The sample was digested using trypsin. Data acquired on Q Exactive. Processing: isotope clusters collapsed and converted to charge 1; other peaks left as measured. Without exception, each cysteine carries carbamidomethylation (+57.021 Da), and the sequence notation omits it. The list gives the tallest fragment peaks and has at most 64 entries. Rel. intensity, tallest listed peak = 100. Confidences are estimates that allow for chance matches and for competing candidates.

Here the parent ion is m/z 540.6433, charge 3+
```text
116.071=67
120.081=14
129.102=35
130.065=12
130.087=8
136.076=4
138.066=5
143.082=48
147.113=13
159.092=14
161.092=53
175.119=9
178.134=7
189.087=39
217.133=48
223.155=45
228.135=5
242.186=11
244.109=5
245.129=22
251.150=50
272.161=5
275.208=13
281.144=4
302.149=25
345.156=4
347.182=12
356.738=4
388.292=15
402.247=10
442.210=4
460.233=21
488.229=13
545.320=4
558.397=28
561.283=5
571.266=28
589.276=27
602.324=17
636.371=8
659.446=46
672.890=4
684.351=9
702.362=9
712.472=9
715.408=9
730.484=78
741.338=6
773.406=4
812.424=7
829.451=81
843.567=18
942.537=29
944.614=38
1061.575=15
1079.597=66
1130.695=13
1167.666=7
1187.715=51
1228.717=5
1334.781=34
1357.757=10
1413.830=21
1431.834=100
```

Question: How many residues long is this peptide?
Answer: Peptide length = 15 residues.

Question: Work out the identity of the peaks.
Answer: [(1431.834, "y13"), (730.484, "y7"), (161.092, "a2"), (1187.715, "y11"), (217.133, "internal-PF-CO"), (659.446, "y6"), (189.087, "b2"), (944.614, "y9"), (129.102, "y1-H2O"), (1334.781, "y12"), (558.397, "y5"), (589.276, "internal-PFGWT"), (302.149, "internal-PFG"), (245.129, "internal-PF"), (1413.830, "y13-H2O"), (843.567, "y8"), (388.292, "y3"), (120.081, "Imm-F"), (159.092, "Imm-W"), (1130.695, "y10"), (275.208, "y2"), (488.229, "internal-PFGW"), (147.113, "y1"), (242.186, "internal-LK"), (702.362, "internal-PFGWTI"), (712.472, "y7-H2O"), (130.087, "y1-NH3"), (272.161, "internal-TGI"), (244.109, "internal-GW"), (356.738, "y7-H2O(2+)"), (345.156, "internal-GWT")]

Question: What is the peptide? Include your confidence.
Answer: STPFGWTIATGILKK
Reliability: 99%

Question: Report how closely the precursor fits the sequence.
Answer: Referenced to the computed m/z of 540.6434, the error is -0.1 ppm.

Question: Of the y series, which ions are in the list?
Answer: y1, y2, y3, y5, y6, y7, y8, y9, y10, y11, y12 and y13.